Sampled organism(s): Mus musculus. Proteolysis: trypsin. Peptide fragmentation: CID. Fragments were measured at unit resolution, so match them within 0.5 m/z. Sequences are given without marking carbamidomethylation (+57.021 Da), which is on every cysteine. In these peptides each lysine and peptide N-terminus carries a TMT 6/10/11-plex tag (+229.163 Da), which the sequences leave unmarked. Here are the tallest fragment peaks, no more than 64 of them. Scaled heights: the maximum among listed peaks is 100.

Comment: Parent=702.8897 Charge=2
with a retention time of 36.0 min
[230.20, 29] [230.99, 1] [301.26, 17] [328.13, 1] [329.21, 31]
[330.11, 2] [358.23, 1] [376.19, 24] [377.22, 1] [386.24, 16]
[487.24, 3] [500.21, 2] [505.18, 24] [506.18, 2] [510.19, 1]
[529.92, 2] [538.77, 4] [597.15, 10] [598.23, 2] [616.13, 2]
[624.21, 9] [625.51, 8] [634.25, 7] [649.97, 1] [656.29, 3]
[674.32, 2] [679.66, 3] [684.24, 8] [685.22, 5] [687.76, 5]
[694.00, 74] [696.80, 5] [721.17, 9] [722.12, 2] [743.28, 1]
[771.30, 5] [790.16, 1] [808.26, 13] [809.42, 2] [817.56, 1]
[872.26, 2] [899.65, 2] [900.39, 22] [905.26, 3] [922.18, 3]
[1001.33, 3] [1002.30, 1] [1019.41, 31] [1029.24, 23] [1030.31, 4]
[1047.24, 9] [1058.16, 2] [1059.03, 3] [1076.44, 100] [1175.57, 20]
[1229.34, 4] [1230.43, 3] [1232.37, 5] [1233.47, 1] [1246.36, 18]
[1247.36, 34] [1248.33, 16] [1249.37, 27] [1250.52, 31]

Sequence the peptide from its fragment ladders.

The 2+ precursor ion, m/z 702.8897, has neutral mass 1403.765 Da.

In the y series, reading runs from the C-terminus and begins at water plus a proton (19.018):
y1 376.19: +357.17 = K(+229.16)
y2 505.18: +128.99 = E
y3 634.25: +129.07 = E
y4 721.17: +86.92 = S
y5 808.26: +87.09 = S
y7 1019.41: +211.15 = possibly N + P
y8 1076.44: +57.03 = G
From the last y ion to the whole peptide (MH+): 328.33 = V with the terminal +229.16

b series (read from the N-terminus; start 1.007, a proton):
b1 329.21: +328.20 = V with the terminal +229.16
b2 386.24: +57.03 = G
b4 597.15: +210.91 = possibly N + P
b5 684.24: +87.09 = S
b6 771.30: +87.06 = S
b7 900.39: +129.09 = E
Gap from the last b ion to MH+ - H2O: 486.37 = possibly E + K(+229.16)

Together the steps give VG[210.91 Da]SSEEK, with each open stretch written as its mass.

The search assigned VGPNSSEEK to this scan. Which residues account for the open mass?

210.91 Da is PN, whose residues add up to 211.096.
Whole peptide: calculated 1403.766 Da, measured 1403.765.

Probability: 99%
Labelled peaks:
- 301.26: a1
- 329.21: b1
- 376.19: y1
- 377.22: y1 iso1
- 386.24: b2
- 487.24: y2-18
- 505.18: y2
- 506.18: y2 iso1
- 538.77: y8^2
- 597.15: b4
- 598.23: b4 iso1
- 634.25: y3
- 656.29: a5
- 684.24: b5
- 685.22: b5 iso1
- 694.00: prec-18^2
- 721.17: y4
- 722.12: y4 iso1
- 771.30: b6
- 808.26: y5
- 809.42: y5 iso1
- 900.39: b7
- 905.26: y6-17
- 1019.41: y7
- 1076.44: y8